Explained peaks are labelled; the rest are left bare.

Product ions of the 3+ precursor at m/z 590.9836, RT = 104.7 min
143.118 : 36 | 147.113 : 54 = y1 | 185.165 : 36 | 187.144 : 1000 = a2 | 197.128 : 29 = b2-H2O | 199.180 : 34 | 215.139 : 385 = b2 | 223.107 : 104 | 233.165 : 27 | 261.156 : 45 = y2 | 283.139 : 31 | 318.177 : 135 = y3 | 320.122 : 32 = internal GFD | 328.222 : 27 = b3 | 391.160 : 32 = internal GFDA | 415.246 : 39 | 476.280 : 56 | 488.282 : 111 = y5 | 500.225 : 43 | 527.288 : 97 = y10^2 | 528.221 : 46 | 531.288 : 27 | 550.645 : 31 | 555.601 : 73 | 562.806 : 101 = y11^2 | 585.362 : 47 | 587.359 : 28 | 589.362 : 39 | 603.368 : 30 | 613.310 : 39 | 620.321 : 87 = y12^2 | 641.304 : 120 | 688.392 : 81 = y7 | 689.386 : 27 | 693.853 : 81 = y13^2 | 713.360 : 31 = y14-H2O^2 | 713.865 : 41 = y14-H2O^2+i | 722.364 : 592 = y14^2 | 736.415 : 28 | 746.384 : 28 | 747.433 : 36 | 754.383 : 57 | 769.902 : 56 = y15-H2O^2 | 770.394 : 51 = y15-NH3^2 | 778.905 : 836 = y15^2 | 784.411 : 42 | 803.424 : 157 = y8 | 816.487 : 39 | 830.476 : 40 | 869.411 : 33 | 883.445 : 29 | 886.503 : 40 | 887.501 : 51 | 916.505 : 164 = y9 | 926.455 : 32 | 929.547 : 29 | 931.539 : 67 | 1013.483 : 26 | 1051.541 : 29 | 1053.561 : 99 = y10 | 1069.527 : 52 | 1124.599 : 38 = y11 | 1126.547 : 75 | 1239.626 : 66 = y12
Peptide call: TLIGFDAHIDTVGIGNK (confidence 99%)
Theoretical neutral mass: 1769.9312 Da | Explained intensity: 73% | Backbone bonds with an ion: 13 of 16 | Neutral mass: 1769.929 Da

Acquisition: The sample was digested using trypsin. The data come from Orbitrap Fusion.